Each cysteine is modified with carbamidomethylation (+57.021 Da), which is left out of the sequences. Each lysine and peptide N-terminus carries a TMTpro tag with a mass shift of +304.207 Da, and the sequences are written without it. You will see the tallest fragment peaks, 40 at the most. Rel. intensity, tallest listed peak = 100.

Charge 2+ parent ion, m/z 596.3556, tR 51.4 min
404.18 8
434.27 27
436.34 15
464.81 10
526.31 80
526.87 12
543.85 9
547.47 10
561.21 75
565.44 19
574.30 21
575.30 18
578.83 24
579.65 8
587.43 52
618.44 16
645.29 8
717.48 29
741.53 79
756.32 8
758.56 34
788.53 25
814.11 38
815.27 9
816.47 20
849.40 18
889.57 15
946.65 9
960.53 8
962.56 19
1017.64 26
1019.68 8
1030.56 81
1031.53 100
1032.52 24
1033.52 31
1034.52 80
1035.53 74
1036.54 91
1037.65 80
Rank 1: ELAVATGAR
ID confidence: 0.99
Modifications: only the fixed ones
Theoretical neutral mass: 1190.6944 Da
Mass error: +1.9 ppm
Bond coverage: 8 of 8
Organism: Mus musculus
Measured neutral mass: 1190.697 Da
Peak assignments:
y4 404.18
y6 +VA 574.30
y7 +A 645.29
y8 +L 758.56
b1 +E 434.27
b2 +L 547.47
b3 +A 618.44
b4 +V 717.48
b5 +A 788.53
b6 +T 889.57
b7 +G 946.65
b8 +A 1017.64
p-H2O++ 587.43

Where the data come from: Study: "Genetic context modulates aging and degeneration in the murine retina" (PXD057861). The sample under study is from Mus musculus. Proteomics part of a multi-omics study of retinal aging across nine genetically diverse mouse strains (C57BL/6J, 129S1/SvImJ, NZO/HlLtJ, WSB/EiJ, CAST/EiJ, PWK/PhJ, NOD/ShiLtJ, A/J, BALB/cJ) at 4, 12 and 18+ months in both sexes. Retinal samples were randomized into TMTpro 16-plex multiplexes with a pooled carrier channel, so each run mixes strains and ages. Sample details: material: retina; mixed conditions: nine mouse strains at 4, 12 and 18 months, both sexes, plus pooled carrier channel. Cleavage enzyme: trypsin. Instrument used: Orbitrap Eclipse. Fragmentation used: CID. Fragment m/z values are accurate only to about 0.5.